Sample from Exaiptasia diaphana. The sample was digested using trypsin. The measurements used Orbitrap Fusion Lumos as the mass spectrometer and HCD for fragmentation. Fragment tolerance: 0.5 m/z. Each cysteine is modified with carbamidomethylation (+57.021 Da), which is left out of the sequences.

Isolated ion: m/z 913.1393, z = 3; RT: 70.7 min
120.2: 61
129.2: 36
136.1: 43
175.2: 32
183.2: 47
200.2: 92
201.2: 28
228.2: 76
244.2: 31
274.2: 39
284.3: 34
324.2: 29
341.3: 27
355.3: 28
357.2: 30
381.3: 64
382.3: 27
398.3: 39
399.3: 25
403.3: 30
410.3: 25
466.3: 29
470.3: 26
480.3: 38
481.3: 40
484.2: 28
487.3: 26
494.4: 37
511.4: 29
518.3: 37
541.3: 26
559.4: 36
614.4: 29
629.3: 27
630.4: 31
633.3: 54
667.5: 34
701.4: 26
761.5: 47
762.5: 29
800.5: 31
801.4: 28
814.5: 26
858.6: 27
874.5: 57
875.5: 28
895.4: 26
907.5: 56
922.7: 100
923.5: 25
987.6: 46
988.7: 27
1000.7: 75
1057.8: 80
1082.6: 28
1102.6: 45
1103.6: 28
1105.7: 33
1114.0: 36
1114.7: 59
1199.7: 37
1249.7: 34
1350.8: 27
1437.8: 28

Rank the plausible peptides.
1. QVIGILNGVGADYSTFDILKDDEVR (confidence 98%)

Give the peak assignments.
ion	m/z
y1	175.2
y2	274.2
y3	403.3
y4	518.3
y5	633.3
y6	761.5
y7	874.5
y8	987.6
y9	1102.6
y10	1249.7
y11	1350.8
y12	1437.8
y12+++	480.3
y14++	858.6
y16++	922.7
y18++	1000.7
y18+++	667.5
y19++	1057.8
y20++	1114.0
b2	228.2
b3	341.3
b4	398.3
b5	511.4
b3-NH3	324.2
a2	200.2
b4-NH3 or y6++	381.3
y8++ or b5-NH3	494.4
prec-H2O+++	907.5
imm(F)	120.2
imm(Y)	136.1
y6 M+1	762.5
y7 M+1	875.5
y8 M+1	988.7
y9 M+1	1103.6

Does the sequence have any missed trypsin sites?
1 (after K20).

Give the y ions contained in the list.
y1, y2, y3, y4, y5, y6, y7, y8, y9, y10, y11, y12, y14, y16, y18, y19 and y20.

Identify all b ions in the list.
b2, b3, b4 and b5.

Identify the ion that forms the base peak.
Ion y16++ is the peak at m/z 922.7: the last 16 residues (GADYSTFDILKDDEVR), charge 2+.